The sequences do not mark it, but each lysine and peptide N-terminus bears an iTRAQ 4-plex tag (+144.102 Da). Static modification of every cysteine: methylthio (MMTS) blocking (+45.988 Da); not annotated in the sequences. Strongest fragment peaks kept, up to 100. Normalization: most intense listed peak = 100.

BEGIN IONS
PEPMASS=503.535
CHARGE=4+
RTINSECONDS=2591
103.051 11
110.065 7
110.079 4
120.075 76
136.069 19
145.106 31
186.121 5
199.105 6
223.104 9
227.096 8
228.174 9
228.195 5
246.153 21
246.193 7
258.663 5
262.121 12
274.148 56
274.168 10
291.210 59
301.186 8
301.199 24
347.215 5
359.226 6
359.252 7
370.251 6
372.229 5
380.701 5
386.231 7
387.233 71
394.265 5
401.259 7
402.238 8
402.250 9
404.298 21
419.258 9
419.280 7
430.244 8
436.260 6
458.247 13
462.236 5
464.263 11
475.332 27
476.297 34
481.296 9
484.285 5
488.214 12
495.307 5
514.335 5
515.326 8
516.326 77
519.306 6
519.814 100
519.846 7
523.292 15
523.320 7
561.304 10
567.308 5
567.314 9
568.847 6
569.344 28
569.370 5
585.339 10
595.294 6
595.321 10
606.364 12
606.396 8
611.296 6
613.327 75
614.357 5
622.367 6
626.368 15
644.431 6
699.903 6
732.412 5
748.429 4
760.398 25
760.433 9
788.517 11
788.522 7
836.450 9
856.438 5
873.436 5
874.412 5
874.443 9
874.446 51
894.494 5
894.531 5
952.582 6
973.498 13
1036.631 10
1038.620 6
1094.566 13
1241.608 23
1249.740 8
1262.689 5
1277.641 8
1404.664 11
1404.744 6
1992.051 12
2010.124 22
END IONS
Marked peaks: 291.21 y1, 419.28 y2, 516.33 y3, 258.66 y3(2+), 788.52 y4, 476.30 y5(2+), 1038.62 y6, 519.81 y6(2+), 569.34 y7(2+), 626.37 y8(2+), 699.90 y9(2+), 274.15 b1, 387.23 b2, 484.29 b3, 613.33 b4, 760.40 b5, 874.44 b6, 973.50 b7, 402.25 y2-NH3, 595.32 b4-H2O, 856.44 b6-H2O, 246.15 a1, 585.34 a4, 262.12 internal FN, 488.21 internal PEFN, 622.37 internal VSYK
Candidate: EIPEFNVSYKPQK
Reliability: near certain, 99%
Cleavages seen: 12 of 12
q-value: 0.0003
Protein: ABC transporter E family member 2 (ABCE2, Q8LPJ4)
Protein positions: 409-421
Measured neutral mass: 2010.111 Da
Stretches of unproven order: none

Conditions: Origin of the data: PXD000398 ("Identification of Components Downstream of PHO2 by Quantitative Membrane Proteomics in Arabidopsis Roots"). Sample origin: Arabidopsis thaliana. Conditions of this sample: material: root; fraction: SCX fraction 48. Peptides were produced with trypsin as the protease. Acquisition instrument: TripleTOF 5600.